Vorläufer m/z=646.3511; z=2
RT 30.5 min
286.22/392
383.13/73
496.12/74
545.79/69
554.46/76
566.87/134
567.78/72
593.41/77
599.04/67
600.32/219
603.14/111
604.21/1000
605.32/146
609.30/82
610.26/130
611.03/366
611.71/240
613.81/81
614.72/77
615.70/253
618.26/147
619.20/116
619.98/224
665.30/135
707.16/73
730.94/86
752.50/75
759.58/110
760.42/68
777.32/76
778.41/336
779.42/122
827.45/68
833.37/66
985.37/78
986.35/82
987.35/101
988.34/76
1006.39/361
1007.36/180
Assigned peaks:
  286.22 y2
  496.12 b5-H2O
  603.14 y10(2+)
  609.30 b6-H2O
  665.30 y5
  778.41 y6
  779.42 y6 iso1
  1006.39 b9
  1007.36 b9 iso1
Call: SPDTILQK[Label:13C(6)15N(2)]DTR[Label:13C(6)15N(4)] [99%]
Formula: C41[13C]12H92N10[15N]6O20; Bonds covered: 4 of 10; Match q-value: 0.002; Source protein: Eukaryotic translation initiation factor 2 subunit 2 (EIF2S2, P20042); Residues the ladder does not order: P2-I5, Q7-D9, T10-R11

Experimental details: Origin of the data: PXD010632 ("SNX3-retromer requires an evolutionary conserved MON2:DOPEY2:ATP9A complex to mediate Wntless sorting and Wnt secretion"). This one is from Homo sapiens. The sample: strain: RPE-1; material: cell lysate; extract: GFP nanotrap immunoprecipitation; silac channels: GFP (light), GFP-SNX3 (medium), GFP-SNX12 (heavy). Enzyme used for proteolysis: trypsin. Tandem mass spectra were obtained on LTQ Orbitrap Velos by means of CID fragmentation. Fragment m/z values are accurate only to about 0.5.